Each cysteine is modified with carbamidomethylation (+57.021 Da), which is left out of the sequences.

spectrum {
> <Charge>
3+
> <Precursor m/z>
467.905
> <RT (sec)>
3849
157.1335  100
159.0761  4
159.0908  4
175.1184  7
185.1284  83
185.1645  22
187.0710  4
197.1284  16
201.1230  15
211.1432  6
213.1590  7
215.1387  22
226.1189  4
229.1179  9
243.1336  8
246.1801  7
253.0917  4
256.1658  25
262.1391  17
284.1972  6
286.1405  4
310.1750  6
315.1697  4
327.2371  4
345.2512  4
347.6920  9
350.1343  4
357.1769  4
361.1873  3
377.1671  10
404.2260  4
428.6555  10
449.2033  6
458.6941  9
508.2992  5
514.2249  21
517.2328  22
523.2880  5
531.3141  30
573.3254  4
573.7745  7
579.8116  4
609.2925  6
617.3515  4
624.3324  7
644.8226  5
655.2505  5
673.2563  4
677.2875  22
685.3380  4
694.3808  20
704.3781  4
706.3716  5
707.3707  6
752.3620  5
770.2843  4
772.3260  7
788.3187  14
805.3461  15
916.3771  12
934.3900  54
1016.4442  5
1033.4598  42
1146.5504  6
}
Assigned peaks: 262.1391 = y2 +DK | 377.1671 = y3 +D | 514.2249 = y4 +H | 677.2875 = y5 +Y | 805.3461 = y6 +Q | 934.3900 = y7 +E | 1033.4598 = y8 +V | 517.2328 = y8++ | 1146.5504 = y9 +L | 573.7745 = y9++ | 609.2925 = y10++ +A | 185.1284 = b2 +LA | 256.1658 = b3 +A | 788.3187 = y6-NH3 | 916.3771 = y7-H2O | 458.6941 = y7-H2O++ | 157.1335 = a2 | 185.1645 = LV-CO internal | 201.1230 = VE-CO internal | 213.1590 = LV internal | 229.1179 = VE internal | 253.0917 = HD internal | 284.1972 = ALV internal | 357.1769 = VEQ internal
Candidate: LAALVEQYHDDK
Assignment confidence: almost certain
Alternatives: n/a
Monoisotopic mass: 1400.6936 Da; Backbone bonds with an ion: 9 of 11; Taxon: Aquifex aeolicus; Observed mass: 1400.693 Da; Cleavage: one end was not made by the enzyme; Stretches of unproven order: L1-A2, D11-K12

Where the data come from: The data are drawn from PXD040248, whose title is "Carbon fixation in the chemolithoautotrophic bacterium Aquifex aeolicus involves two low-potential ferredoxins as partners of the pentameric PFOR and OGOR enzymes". Organism of origin: Aquifex aeolicus. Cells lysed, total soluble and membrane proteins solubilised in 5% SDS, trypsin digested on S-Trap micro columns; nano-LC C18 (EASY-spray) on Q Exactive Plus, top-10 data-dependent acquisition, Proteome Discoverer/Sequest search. Sample details: strain: VF5; material: cells; medium: SME mineral medium with thiosulfate under H2/CO2; time: late exponential phase; extract: total protein extract (5% SDS), S-Trap digestion. The peptides result from digestion with trypsin. Fragmentation method: HCD.